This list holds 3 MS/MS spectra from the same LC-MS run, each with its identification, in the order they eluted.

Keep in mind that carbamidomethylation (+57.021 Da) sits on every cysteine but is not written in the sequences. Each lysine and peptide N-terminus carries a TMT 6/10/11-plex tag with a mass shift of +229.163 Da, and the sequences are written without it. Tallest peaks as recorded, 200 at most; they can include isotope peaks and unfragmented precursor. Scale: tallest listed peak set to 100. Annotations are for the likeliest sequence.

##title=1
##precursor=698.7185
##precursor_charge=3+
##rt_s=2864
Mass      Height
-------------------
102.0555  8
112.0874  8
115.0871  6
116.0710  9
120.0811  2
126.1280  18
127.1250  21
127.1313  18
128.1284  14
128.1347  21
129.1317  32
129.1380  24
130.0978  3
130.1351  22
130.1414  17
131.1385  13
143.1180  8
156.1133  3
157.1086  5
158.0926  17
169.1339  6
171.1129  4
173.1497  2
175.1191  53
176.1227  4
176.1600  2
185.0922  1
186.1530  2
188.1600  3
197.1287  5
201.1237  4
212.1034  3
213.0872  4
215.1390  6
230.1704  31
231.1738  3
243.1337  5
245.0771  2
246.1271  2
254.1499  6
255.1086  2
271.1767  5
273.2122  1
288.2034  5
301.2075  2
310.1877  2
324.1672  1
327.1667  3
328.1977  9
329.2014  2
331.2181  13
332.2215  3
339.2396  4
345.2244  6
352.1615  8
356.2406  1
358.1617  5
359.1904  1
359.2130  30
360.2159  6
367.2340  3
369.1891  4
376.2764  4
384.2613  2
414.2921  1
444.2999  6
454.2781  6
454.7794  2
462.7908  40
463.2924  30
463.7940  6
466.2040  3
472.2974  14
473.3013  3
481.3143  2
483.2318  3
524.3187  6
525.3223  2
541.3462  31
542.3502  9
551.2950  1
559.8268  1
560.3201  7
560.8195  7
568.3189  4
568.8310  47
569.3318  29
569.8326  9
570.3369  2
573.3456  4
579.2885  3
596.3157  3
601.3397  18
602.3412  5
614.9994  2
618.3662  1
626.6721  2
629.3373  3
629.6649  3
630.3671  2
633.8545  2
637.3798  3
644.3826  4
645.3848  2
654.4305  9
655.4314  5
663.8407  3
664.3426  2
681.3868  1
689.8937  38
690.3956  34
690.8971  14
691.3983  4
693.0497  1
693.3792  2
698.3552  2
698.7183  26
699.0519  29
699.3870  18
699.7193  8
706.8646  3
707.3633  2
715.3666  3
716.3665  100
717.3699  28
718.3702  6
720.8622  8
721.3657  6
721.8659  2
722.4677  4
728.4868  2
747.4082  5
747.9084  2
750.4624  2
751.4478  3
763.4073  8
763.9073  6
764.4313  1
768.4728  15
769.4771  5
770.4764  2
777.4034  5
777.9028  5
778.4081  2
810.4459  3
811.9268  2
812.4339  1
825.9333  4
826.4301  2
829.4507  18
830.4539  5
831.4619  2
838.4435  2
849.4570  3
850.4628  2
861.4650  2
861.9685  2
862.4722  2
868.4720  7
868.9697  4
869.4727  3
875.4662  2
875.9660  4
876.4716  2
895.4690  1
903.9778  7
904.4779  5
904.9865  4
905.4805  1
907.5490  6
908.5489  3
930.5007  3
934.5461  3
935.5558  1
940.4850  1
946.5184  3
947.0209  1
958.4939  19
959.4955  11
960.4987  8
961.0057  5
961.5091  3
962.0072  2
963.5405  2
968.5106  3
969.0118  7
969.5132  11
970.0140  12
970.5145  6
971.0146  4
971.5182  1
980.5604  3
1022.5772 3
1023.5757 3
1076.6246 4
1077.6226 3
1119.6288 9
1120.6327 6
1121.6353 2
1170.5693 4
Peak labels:
mz,ion
102.0555,imm E
112.0874,imm R-NH3
126.1280,tag reporter
127.1250,tag reporter
127.1313,tag reporter
128.1284,tag reporter
128.1347,tag reporter
129.1317,tag reporter
129.1380,tag reporter
130.1351,tag reporter
130.1414,tag reporter
131.1385,tag reporter
143.1180,internal-GL-CO
157.1086,y1-H2O+
158.0926,y1-NH3+
169.1339,internal-PV-CO
171.1129,internal-GL
175.1191,y1+
176.1227,y1+ isotope
185.0922,internal-PD-CO
197.1287,internal-PV
213.0872,internal-PD
215.1390,internal-LE-CO
230.1704,intact tag
231.1738,intact tag isotope
243.1337,internal-LE
245.0771,internal-ED
254.1499,internal-PVG
271.1767,y5++
288.2034,y2+
328.1977,y3-NH3+
329.2014,y3-NH3+ isotope
331.2181,a1+
332.2215,a1+ isotope
345.2244,y3+
358.1617,internal-LED
359.2130,b1+
360.2159,b1+ isotope
367.2340,internal-LPVG
369.1891,internal-PDR
462.7908,y8++
463.2924,y8++ isotope
463.7940,y8++ 2nd isotope
472.2974,b2+
473.3013,b2+ isotope
483.2318,internal-PDRN
524.3187,y5-NH3+
525.3223,y5-NH3+ isotope
541.3462,y5+
542.3502,y5+ isotope
559.8268,y10-H2O++
560.3201,y10-NH3++
560.8195,y10-NH3++ isotope
568.8310,y10++
569.3318,y10++ isotope
569.8326,y10++ 2nd isotope
570.3369,y10++ 3rd isotope
573.3456,a3+
596.3157,internal-PDRNL
601.3397,b3+
602.3412,b3+ isotope
654.4305,y6+
655.4314,y6+ isotope
663.8407,b9++
664.3426,b9++ isotope
681.3868,y12-NH3++
689.8937,y12++
690.3956,y12++ isotope
690.8971,y12++ 2nd isotope
691.3983,y12++ 3rd isotope
693.0497,precursor-NH3+++
693.3792,precursor-NH3+++ isotope
698.7183,precursor+++
699.0519,precursor+++ isotope
699.3870,precursor+++ 2nd isotope
699.7193,precursor+++ 3rd isotope
716.3665,b4+
717.3699,b4+ isotope
718.3702,b4+ 2nd isotope
720.8622,b10++
721.3657,b10++ isotope
721.8659,b10++ 2nd isotope
747.4082,y13++
747.9084,y13++ isotope
751.4478,y7-NH3+
768.4728,y7+
769.4771,y7+ isotope
770.4764,y7+ 2nd isotope
777.4034,b11++
777.9028,b11++ isotope
778.4081,b11++ 2nd isotope
811.9268,y14++
812.4339,y14++ isotope
825.9333,b12++
826.4301,b12++ isotope
829.4507,b5+
830.4539,b5+ isotope
831.4619,b5+ 2nd isotope
868.4720,y15++
868.9697,y15++ isotope
869.4727,y15++ 2nd isotope
875.4662,b13++
875.9660,b13++ isotope
876.4716,b13++ 2nd isotope
895.4690,b14-NH3++
903.9778,b14++
904.4779,b14++ isotope
904.9865,b14++ 2nd isotope
905.4805,b14++ 3rd isotope
907.5490,y8-NH3+
908.5489,y8-NH3+ isotope
930.5007,a6+
940.4850,b6-H2O+
958.4939,b6+
959.4955,b6+ isotope
960.4987,b6+ 2nd isotope
961.5091,b6+ 3rd isotope
1022.5772,y9-NH3+
1023.5757,y9-NH3+ isotope
1119.6288,y10-NH3+
1120.6327,y10-NH3+ isotope
1121.6353,y10-NH3+ 2nd isotope
1170.5693,b8+
First choice: ELEDIEPDRNLPVGLR
Reliability: 99%
Source protein: Leiomodin-2 (Lmod2, Q3UHZ5)
Protein positions: 36-51
Precursor neutral mass: 2093.134 Da

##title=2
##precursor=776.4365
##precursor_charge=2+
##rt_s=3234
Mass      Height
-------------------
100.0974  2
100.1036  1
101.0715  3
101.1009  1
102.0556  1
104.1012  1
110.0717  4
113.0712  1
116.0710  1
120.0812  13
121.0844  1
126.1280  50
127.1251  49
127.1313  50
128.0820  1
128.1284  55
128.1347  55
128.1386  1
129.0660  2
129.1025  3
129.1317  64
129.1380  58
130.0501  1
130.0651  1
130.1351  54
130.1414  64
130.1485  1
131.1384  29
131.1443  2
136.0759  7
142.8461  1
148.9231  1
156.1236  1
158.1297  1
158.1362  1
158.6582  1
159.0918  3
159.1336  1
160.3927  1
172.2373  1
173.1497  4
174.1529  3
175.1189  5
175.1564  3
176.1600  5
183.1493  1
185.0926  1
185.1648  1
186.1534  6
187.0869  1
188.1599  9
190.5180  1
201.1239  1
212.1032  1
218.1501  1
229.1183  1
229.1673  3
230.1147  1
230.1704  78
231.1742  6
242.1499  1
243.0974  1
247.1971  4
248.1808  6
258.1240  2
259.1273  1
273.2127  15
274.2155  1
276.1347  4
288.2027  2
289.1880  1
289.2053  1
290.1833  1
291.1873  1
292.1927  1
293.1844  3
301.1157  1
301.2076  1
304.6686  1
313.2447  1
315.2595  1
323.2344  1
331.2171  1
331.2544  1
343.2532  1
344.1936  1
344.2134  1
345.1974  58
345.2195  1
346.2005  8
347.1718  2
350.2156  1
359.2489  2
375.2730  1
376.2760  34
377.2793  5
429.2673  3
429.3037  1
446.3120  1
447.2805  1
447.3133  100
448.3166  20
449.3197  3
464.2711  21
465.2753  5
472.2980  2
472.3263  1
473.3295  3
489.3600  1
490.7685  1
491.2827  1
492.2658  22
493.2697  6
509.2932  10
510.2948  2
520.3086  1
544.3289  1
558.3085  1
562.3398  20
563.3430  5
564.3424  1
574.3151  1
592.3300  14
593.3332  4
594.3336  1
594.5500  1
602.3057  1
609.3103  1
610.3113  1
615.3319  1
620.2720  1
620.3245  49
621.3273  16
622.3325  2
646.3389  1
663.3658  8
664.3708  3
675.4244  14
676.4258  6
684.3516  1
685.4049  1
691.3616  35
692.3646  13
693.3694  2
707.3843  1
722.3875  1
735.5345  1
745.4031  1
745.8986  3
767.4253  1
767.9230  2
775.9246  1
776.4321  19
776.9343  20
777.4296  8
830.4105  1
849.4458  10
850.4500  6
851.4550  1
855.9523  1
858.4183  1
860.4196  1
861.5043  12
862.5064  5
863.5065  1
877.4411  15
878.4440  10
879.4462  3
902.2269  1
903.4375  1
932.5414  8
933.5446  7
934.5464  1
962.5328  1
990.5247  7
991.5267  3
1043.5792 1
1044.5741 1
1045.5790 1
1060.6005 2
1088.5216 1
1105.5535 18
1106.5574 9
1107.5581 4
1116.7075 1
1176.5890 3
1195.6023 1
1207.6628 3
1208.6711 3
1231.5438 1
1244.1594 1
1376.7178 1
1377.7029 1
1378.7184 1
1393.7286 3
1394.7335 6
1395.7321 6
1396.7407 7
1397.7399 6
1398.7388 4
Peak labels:
mz,ion
101.0715,imm Q
120.0812,imm F
121.0844,imm F isotope
126.1280,tag reporter
127.1251,tag reporter
127.1313,tag reporter
128.1284,tag reporter
128.1347,tag reporter
128.1386,tag reporter
129.1317,tag reporter
129.1380,tag reporter
130.1351,tag reporter
130.1414,tag reporter
130.1485,tag reporter
131.1384,tag reporter
131.1443,tag reporter
159.0918,imm W
201.1239,internal-LD-CO
229.1183,internal-LD
230.1704,intact tag
231.1742,intact tag isotope
258.1240,internal-AW
259.1273,internal-AW isotope
276.1347,internal-FQ
345.1974,b1+
346.2005,b1+ isotope
347.1718,internal-FQA
359.2489,y1-NH3+
376.2760,y1+
377.2793,y1+ isotope
429.3037,y2-H2O+
447.3133,y2+
448.3166,y2+ isotope
449.3197,y2+ 2nd isotope
464.2711,a2+
465.2753,a2+ isotope
492.2658,b2+
493.2697,b2+ isotope
544.3289,y3-H2O+
562.3398,y3+
563.3430,y3+ isotope
564.3424,y3+ 2nd isotope
592.3300,a3+
593.3332,a3+ isotope
594.3336,a3+ 2nd isotope
620.3245,b3+
621.3273,b3+ isotope
622.3325,b3+ 2nd isotope
663.3658,a4+
664.3708,a4+ isotope
675.4244,y4+
676.4258,y4+ isotope
691.3616,b4+
692.3646,b4+ isotope
693.3694,b4+ 2nd isotope
767.4253,precursor-H2O++
767.9230,precursor-NH3++
776.4321,precursor++
776.9343,precursor++ isotope
777.4296,precursor++ 2nd isotope
849.4458,a5+
850.4500,a5+ isotope
851.4550,a5+ 2nd isotope
860.4196,b5-NH3+
861.5043,y5+
862.5064,y5+ isotope
863.5065,y5+ 2nd isotope
877.4411,b5+
878.4440,b5+ isotope
879.4462,b5+ 2nd isotope
932.5414,y6+
933.5446,y6+ isotope
934.5464,y6+ 2nd isotope
962.5328,a6+
990.5247,b6+
991.5267,b6+ isotope
1043.5792,y7-NH3+
1044.5741,y7-NH3+ isotope
1045.5790,y7-NH3+ 2nd isotope
1060.6005,y7+
1088.5216,b7-NH3+
1105.5535,b7+
1106.5574,b7+ isotope
1107.5581,b7+ 2nd isotope
1176.5890,b8+
1207.6628,y8+
1208.6711,y8+ isotope
First choice: DFQAWLDAK
Reliability: 99%
Source protein: Dystonin (Dst, Q91ZU6)
Protein positions: 4788-4796
Precursor neutral mass: 1550.858 Da

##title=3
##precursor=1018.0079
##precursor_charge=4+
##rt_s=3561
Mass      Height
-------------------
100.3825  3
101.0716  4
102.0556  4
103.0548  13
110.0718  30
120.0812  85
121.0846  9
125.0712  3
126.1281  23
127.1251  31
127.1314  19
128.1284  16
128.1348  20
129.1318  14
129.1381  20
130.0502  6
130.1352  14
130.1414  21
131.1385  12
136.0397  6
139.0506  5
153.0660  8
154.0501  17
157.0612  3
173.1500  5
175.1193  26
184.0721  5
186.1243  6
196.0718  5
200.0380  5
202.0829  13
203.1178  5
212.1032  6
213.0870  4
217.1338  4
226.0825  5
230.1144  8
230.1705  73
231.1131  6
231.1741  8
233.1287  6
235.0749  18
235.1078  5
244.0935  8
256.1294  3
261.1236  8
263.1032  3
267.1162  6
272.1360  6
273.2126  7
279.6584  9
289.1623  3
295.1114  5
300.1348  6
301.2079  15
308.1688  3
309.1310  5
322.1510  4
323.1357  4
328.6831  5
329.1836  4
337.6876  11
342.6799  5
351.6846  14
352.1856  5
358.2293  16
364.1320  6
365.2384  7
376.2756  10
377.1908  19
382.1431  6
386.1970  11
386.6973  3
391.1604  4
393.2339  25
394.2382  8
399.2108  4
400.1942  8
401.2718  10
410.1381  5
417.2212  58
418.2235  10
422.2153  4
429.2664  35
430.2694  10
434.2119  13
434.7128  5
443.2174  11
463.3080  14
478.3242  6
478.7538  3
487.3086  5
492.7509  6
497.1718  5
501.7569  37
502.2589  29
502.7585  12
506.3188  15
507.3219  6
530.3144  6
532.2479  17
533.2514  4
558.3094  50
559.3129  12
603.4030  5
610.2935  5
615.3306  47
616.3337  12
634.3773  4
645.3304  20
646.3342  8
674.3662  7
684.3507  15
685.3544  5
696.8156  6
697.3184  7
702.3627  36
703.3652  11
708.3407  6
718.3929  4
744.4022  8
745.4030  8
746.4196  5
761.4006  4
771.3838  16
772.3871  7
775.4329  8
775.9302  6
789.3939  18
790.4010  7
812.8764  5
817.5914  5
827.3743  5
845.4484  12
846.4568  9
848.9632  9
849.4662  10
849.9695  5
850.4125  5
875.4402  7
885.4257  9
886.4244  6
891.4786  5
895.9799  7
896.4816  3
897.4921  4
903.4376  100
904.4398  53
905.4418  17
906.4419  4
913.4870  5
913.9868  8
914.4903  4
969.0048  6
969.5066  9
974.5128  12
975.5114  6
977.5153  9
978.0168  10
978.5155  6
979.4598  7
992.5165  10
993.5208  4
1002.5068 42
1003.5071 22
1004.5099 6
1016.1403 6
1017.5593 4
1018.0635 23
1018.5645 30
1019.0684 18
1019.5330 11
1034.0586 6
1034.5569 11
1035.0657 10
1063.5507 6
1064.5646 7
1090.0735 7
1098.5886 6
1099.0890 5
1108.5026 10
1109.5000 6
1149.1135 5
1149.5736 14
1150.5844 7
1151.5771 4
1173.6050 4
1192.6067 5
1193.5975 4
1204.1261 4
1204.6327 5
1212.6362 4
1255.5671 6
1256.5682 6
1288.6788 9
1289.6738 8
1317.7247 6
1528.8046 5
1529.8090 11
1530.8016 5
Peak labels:
mz,ion
101.0716,imm Q
102.0556,imm E
120.0812,imm F
121.0846,imm F isotope
126.1281,tag reporter
127.1251,tag reporter
127.1314,tag reporter
128.1284,tag reporter
128.1348,tag reporter
129.1318,tag reporter
129.1381,tag reporter
130.1352,tag reporter
130.1414,tag reporter
131.1385,tag reporter
175.1193,y1+
184.0721,internal-SN-H2O
202.0829,internal-SN
212.1032,internal-QT-H2O
230.1144,internal-QT
230.1705,intact tag
231.1741,intact tag isotope
235.0749,internal-SM[+15.9949]
235.1078,internal-FS
244.0935,internal-DQ
263.1032,internal-FD
267.1162,internal-M[+15.9949]F-CO
272.1360,y2-NH3+
273.2126,a1+
289.1623,y2+
295.1114,internal-M[+15.9949]F
301.2079,b1+
358.2293,b2+
364.1320,internal-FSM[+15.9949]-H2O
382.1431,internal-FSM[+15.9949]
391.1604,internal-FDQ
399.2108,y3-H2O+
400.1942,y3-NH3+
401.2718,a3+
410.1381,internal-M[+15.9949]FD
417.2212,y3+
418.2235,y3+ isotope
429.2664,b3+
430.2694,b3+ isotope
487.3086,internal-KE
497.1718,internal-SM[+15.9949]FD
530.3144,a4+
532.2479,y4+
533.2514,y4+ isotope
558.3094,b4+
559.3129,b4+ isotope
615.3306,b5+
616.3337,b5+ isotope
634.3773,internal-EFK
645.3304,y5+
646.3342,y5+ isotope
674.3662,a6+
684.3507,b6-H2O+
685.3544,b6-H2O+ isotope
702.3627,b6+
703.3652,b6+ isotope
744.4022,y6+
745.4030,y6+ isotope
761.4006,a7+
771.3838,b7-H2O+
772.3871,b7-H2O+ isotope
775.4329,y11++
775.9302,y11++ isotope
789.3939,b7+
790.4010,b7+ isotope
845.4484,y7+
846.4568,y7+ isotope
848.9632,y12++
849.4662,y12++ isotope
849.9695,y12++ 2nd isotope
875.4402,a8+
885.4257,b8-H2O+
886.4244,b8-H2O+ isotope
903.4376,b8+
904.4398,b8+ isotope
905.4418,b8+ 2nd isotope
906.4419,b8+ 3rd isotope
913.4870,y13++
913.9868,y13++ isotope
914.4903,y13++ 2nd isotope
969.0048,y14-NH3++
969.5066,y14-NH3++ isotope
974.5128,y8-H2O+
975.5114,y8-H2O+ isotope
977.5153,y14++
978.0168,y14++ isotope
978.5155,y14++ 2nd isotope
992.5165,y8+
993.5208,y8+ isotope
1002.5068,b9+
1003.5071,b9+ isotope
1004.5099,b9+ 2nd isotope
1034.0586,y15++
1034.5569,y15++ isotope
1035.0657,y15++ 2nd isotope
1063.5507,y9+
1149.5736,b10+
1150.5844,b10+ isotope
1192.6067,y10+
1204.1261,y18-NH3++
1204.6327,y18-NH3++ isotope
1212.6362,y18++
First choice: AGAEGSSNVFSM[+15.9949]FDQTQIQEFKEAFTVIDQNR
Reliability: 99%
Source protein: Myosin regulatory light chain 11 (Myl11, P97457)
Protein positions: 10-41
Precursor neutral mass: 4068.002 Da

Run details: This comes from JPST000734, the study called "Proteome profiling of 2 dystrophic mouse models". The sample under study is from Mus musculus. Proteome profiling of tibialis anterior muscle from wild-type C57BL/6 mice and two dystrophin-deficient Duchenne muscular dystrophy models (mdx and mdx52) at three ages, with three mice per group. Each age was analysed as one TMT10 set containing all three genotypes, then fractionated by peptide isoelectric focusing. Sample details: strain: C57BL/6 background; material: tibialis anterior muscle; health: mixed: healthy and Duchenne muscular dystrophy models; multiplexed genotypes: wild type, mdx, mdx52 (3 mice each); fraction: IEF fraction 25. Peptides were generated by digestion with trypsin. Instrument: Q Exactive (fragmentation by HCD).